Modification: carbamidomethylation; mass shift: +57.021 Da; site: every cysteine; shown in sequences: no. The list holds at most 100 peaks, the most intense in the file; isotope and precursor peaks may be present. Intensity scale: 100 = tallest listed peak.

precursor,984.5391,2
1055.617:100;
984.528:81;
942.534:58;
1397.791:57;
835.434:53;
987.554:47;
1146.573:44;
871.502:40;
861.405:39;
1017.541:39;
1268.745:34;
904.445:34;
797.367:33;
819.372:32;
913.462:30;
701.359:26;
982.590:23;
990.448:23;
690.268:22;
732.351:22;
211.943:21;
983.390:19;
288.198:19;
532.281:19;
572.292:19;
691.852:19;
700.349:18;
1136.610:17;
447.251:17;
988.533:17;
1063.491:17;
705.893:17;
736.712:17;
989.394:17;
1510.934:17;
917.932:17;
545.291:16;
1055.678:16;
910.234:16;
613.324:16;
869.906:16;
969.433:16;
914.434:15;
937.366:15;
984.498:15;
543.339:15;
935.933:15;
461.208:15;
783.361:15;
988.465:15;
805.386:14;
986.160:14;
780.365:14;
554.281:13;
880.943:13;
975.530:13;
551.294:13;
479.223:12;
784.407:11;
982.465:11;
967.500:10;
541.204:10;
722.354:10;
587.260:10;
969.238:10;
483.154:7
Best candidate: ESELIQNVLANQEVILR (probable, 90%)
Elemental formula: C85H146N24O29 | Calculated monoisotopic mass: 1967.0688 Da | Mass error: -2.6 ppm | Matched intensity: 21% | Backbone bonds with an ion: 5 of 16 | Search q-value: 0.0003 | Measured neutral mass: 1967.064 Da | Residues whose order the peaks leave open: E1-I5, N7-V8, N11-R17
Fragment assignments: 554.281 b5-18, 572.292 b5, 700.349 b6, 797.367 b7-17, 871.502 y7, 913.462 b8, 942.534 y8, 975.530 p-18^2, 1055.617 y9

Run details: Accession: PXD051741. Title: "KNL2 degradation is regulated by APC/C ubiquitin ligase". This one is from Arabidopsis thaliana. Sample details: extract: IgG bead affinity purification, in-gel tryptic digest. For digestion, trypsin was used. The instrument was maXis.